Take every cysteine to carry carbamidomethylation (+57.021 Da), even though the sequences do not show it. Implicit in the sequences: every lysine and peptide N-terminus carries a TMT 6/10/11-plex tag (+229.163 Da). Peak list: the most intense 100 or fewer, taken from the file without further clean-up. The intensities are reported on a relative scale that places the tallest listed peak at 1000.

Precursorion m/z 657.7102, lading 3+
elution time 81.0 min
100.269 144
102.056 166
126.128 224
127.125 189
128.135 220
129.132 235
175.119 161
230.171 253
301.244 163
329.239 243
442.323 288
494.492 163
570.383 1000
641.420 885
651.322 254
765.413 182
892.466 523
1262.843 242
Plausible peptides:
- VLQALEPVQLAQNYR, probability 0.99
Calculated monoisotopic mass: 1970.1152 Da; Precursor error: -3.3 ppm; Explained intensity: 90%; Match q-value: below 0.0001; Protein match: 26S proteasome non-ATPase regulatory subunit 5 (psmd5, F1QU35); Neutral mass: 1970.109 Da
What each peak is: imm. E = 102.056, reporter = 126.128, reporter = 127.125, reporter = 128.135, reporter = 129.132, y1 = 175.119, tag ion = 230.171, a1 = 301.244, b1 = 329.239, b2 = 442.323, b3 = 570.383, b4 = 641.420, y5 = 651.322, y13 2+ = 765.413, y7 = 892.466

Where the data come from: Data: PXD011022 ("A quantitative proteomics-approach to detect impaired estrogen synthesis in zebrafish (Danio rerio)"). The sample was obtained from Danio rerio. Zebrafish were exposed for 21 days to the aromatase inhibitor fadrozole at 0, 0.1, 1 and 10 µg/L in a fish short-term reproduction assay to link aromatase inhibition with reproductive effects. Liver and gonad proteomes of each sex were quantified by TMT-6plex, with the dose groups and replicates pooled into one multiplexed run per tissue. Conditions of this sample: material: testis; time: 21 days exposure. The proteins underwent trypsin digestion. The mass spectrometer used for acquisition was Q Exactive.